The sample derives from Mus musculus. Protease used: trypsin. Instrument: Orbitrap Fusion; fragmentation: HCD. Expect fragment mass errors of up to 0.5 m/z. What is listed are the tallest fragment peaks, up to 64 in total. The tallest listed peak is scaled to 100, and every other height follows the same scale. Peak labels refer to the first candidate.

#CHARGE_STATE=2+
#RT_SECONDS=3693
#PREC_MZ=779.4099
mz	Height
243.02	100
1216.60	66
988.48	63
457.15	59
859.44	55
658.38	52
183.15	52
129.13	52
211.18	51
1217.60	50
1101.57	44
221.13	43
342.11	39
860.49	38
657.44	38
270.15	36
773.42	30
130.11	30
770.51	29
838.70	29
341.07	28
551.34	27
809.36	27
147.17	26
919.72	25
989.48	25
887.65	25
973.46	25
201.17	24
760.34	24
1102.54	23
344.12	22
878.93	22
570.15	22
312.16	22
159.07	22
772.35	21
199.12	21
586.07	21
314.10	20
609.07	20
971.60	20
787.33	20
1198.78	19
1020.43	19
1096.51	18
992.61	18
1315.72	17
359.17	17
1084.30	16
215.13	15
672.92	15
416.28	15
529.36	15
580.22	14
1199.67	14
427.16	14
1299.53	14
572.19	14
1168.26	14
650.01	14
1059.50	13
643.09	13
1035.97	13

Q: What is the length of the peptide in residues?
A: The peptide has 13 residues.

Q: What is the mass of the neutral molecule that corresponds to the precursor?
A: 1556.805 Da, the result of (m/z minus 1.00728) times 2.

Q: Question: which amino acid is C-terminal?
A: It is lysine (K).

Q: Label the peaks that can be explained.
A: y1 147.17 | y3 416.28 | y4 529.36 | y5 657.44 | y6 772.35 | y7 859.44 | y8 988.48 | y9 1101.57 | y9++ 551.34 | y10 1216.60 | y10++ 609.07 | y11 1315.72 | y11++ 658.38 | b2 243.02 | b3 342.11 | b4 457.15 | b5 570.15 | y1-H2O 129.13 | a2 215.13 | a3 314.10 | prec-H2O++ 770.51 | y7 iso1 860.49 | y8 iso1 989.48 | y9 iso1 1102.54 | y10 iso1 1217.60

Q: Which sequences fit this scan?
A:
1. (ac)-AEVDLESDQIRLK | 99%

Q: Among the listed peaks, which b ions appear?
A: b2, b3, b4 and b5.

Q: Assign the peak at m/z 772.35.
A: It is y6 at m/z 772.35: the last 6 residues (DQIRLK), charge 1+.